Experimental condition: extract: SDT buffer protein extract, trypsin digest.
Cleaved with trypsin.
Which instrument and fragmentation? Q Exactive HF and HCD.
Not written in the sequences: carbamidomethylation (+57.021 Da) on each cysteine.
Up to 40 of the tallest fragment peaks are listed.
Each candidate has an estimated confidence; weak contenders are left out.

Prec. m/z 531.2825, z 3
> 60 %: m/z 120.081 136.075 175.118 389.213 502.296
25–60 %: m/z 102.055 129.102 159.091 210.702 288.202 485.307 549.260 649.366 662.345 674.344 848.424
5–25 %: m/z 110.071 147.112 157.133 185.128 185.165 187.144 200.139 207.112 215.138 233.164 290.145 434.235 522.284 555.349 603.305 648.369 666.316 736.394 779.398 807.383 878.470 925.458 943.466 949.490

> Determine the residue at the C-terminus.
Arginine [R].

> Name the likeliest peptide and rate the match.
#1 KLAEIEGDSFIVDR - 0.99

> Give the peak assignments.
  102.055 imm(E)
  120.081 imm(F)
  175.118 y(1)
  290.145 y(2)
  389.213 y(3)
  502.296 y(4)
  555.349 b(5)
  649.366 y(5)
  736.394 y(6)
  925.458 b(9)-H2O
  943.466 b(9)

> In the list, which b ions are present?
b5 and b9.

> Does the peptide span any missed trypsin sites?
Total missed: 1 (after K1).

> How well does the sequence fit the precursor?
The calculated m/z is 531.2824, so the error is +0.2 ppm.

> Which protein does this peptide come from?
coproporphyrinogen oxidase (LOC116291989, A0A6P8HGW6, Actinia tenebrosa), residues 86 to 99.